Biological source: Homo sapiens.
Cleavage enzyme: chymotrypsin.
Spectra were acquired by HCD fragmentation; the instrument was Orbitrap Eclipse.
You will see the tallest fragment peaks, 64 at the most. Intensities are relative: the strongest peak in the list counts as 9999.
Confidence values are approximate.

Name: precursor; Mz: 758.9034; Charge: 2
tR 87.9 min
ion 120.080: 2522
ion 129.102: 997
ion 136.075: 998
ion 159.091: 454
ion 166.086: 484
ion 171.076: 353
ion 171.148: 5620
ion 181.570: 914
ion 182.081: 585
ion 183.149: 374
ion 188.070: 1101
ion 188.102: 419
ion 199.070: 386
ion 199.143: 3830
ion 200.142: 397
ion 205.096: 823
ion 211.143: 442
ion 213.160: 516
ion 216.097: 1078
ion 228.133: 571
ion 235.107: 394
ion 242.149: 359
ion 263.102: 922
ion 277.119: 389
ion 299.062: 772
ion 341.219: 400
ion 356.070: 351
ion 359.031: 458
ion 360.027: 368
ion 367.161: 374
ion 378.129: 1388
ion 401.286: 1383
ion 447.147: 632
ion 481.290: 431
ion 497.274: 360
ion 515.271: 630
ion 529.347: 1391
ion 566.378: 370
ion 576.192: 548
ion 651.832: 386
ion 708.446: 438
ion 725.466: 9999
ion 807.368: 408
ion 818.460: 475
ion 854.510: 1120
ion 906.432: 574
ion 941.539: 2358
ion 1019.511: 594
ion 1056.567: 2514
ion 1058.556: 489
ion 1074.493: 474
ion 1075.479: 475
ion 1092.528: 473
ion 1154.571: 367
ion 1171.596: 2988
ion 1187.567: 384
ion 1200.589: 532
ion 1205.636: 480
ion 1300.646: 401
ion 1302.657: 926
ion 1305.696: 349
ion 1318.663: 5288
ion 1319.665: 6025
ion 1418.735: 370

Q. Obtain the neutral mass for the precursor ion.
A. 1515.792 Da = 2 × (m/z − 1.00728).

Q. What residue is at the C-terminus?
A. L/I, that is, leucine or isoleucine.

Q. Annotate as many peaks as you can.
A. y3 +RIL (401.29); y4 +Q (529.35); y6 +PV (725.47); y7 +E (854.51); y8 +S (941.54); y9 +D (1056.57); y10 +D (1171.60); y11 +F (1318.66); b2 +VV (199.14); y6-NH3 (708.45); y10-NH3 (1154.57); y11-H2O (1300.65); a2 (171.15); int(VQ) (228.13); int(FD-CO) (235.11); int(FD) (263.10); int(FDD) (378.13); int(PVQR) (481.29); imm F (120.08); y11 iso1 (1319.67)

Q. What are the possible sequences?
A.
1. VVFDDSEPVQRIL (99%)

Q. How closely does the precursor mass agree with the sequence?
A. The calculated m/z comes out at 758.9039, for an error of -0.7 ppm.

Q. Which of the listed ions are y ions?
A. y3, y4, y6, y7, y8, y9, y10 and y11.

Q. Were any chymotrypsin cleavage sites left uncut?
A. Yes, 1; the enzyme did not cut after F3.